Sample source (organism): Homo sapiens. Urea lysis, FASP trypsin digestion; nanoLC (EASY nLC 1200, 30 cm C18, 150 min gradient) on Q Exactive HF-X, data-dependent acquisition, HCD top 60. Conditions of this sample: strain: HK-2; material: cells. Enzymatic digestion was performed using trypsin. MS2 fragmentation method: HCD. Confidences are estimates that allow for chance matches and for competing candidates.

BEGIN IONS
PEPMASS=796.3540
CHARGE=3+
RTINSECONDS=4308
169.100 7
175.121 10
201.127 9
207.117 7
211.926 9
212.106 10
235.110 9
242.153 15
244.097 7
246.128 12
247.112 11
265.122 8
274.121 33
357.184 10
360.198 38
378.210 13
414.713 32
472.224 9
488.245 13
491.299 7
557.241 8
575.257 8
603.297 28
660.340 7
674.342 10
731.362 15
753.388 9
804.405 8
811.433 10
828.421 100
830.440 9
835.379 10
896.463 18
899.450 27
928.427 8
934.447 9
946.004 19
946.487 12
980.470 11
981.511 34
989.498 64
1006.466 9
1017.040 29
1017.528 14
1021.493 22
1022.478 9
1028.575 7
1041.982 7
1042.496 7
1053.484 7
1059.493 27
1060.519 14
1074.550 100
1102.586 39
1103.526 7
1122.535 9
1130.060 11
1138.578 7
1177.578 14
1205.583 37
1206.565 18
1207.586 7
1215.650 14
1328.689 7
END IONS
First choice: ESPNFESYTC(cam)LC(cam)APGWQGQR (confidence 90%)
Mods: carbamidomethylation on C10 and carbamidomethylation on C12 | Formula: C102H147N29O34S2 | Precursor mass error: +12.4 ppm | Intensity explained: 25% | Source protein: Neurogenic locus notch homolog protein 2 (NOTCH2, Q04721) | Protein positions: 850-869 | Protein's organism: Homo sapiens | Neutral mass: 2386.040 Da
Peaks accounted for: 175.121 = y1, 360.198 = y3, 414.713 = y7^2, 557.241 = b5-H2O, 575.257 = b5, 674.342 = y5, 731.362 = y6, 828.421 = y7, 899.450 = y8, 1059.493 = y9